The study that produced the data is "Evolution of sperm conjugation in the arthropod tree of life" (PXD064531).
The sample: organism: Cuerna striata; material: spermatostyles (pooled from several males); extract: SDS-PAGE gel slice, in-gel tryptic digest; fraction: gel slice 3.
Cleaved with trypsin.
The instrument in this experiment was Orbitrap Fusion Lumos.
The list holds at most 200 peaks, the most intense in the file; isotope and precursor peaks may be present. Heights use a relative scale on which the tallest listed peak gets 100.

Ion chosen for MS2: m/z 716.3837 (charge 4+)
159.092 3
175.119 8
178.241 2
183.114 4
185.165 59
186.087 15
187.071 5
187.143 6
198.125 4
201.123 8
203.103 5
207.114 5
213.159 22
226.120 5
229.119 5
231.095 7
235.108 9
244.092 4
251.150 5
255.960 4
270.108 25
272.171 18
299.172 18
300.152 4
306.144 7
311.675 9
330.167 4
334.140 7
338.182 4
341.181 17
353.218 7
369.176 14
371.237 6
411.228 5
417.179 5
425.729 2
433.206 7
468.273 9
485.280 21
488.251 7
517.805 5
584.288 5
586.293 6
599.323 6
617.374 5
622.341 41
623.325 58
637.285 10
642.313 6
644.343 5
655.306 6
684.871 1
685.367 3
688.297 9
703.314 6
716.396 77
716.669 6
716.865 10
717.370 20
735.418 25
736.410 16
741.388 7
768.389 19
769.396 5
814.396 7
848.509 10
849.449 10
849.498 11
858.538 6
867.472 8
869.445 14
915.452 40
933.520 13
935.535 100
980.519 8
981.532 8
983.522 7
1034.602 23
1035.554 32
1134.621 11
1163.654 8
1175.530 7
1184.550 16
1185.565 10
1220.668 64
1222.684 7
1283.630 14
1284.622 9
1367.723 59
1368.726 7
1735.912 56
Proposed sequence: LVTEVTSHLFPGDVFGEVSLLHNVPR
Certainty: 0.99
Elemental formula: C131H204N34O38
Theoretical neutral mass: 2861.5076 Da
Precursor error: -0.7 ppm
Intensity explained: 52%
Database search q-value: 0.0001
Precursor neutral mass: 2861.506 Da
Residues whose order the peaks leave open: L1-V2, T3-H8, P11-V14
Assigned peaks: 175.119 (y1); 183.114 (internal-VT-H2O); 185.165 (a2); 187.071 (internal-GE); 201.123 (internal-VT); 203.103 (internal-TE-CO); 213.159 (b2); 229.119 (internal-EV); 231.095 (internal-TE); 251.150 (internal-HL); 270.108 (internal-PGD); 272.171 (y2); 311.675 (y5^2+); 330.167 (internal-VTE); 334.140 (internal-FGE); 338.182 (internal-SHL); 369.176 (internal-PGDV); 371.237 (y3); 417.179 (internal-FPGD); 433.206 (internal-VFGE); 468.273 (y8^2+); 485.280 (y4); 517.805 (y9^2+); 622.341 (y5); 735.418 (y6); 848.509 (y7); 849.449 (b8-H2O); 867.472 (b8); 935.535 (y8); 980.519 (b9); 1034.602 (y9); 1163.654 (y10); 1220.668 (y11); 1367.723 (y12); 1368.726 (y12 iso1); 1735.912 (y16)